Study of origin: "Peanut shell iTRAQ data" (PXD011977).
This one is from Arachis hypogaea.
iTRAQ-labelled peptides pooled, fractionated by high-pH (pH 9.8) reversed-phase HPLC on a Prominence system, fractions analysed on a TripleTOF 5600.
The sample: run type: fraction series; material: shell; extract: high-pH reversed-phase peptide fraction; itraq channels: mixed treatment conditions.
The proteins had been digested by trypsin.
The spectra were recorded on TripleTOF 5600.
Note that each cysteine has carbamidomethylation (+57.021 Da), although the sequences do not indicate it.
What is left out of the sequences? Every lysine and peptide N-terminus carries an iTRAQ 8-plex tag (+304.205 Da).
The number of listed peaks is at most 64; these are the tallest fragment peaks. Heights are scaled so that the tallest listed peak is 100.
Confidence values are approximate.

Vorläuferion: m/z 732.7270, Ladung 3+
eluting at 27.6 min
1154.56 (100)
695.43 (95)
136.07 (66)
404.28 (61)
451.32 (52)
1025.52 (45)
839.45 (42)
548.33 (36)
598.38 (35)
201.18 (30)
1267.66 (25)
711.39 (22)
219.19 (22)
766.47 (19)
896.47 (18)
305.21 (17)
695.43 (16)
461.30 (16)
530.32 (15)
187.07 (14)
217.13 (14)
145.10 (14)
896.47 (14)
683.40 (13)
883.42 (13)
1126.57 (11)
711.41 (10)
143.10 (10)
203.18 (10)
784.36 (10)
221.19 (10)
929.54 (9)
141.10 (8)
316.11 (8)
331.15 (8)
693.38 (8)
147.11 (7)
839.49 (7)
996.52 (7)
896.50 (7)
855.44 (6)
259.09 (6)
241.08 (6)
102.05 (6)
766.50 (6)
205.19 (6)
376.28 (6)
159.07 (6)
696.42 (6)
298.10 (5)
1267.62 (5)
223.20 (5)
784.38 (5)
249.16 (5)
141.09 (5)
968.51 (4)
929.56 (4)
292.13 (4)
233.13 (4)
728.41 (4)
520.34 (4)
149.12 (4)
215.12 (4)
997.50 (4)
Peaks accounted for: b8 = 1154.56 | y3 = 695.43 | immonium Y = 136.07 | b1 = 404.28 | y1 = 451.32 | b7 = 1025.52 | b5 = 839.45 | b3 = 548.33 | y2 = 598.38 | b9 = 1267.66 | b4 = 711.39 | y4 = 766.47 | tag ion = 305.21 | b2 = 461.30 | b3-H2O = 530.32 | int GE = 187.07 | b6 = 896.47 | a4 = 683.40 | a8 = 1126.57 | y5 = 929.54 | int GEE = 316.11 | b4-H2O = 693.38 | int EE = 259.09 | int EE-H2O = 241.08 | immonium E = 102.05 | a1 = 376.28 | int GE-CO = 159.07 | int GEE-H2O = 298.10 | a3 = 520.34
Best hit: VGSYQGEEIYAPFK
Estimated confidence: secure, 99%
Modifications: only the fixed ones | Molecular formula: C88[13C]14H154N22[15N]2O29 | Calculated mass: 2195.1724 Da | Cleavages seen: 13 of 13 | Residues the ladder does not order: none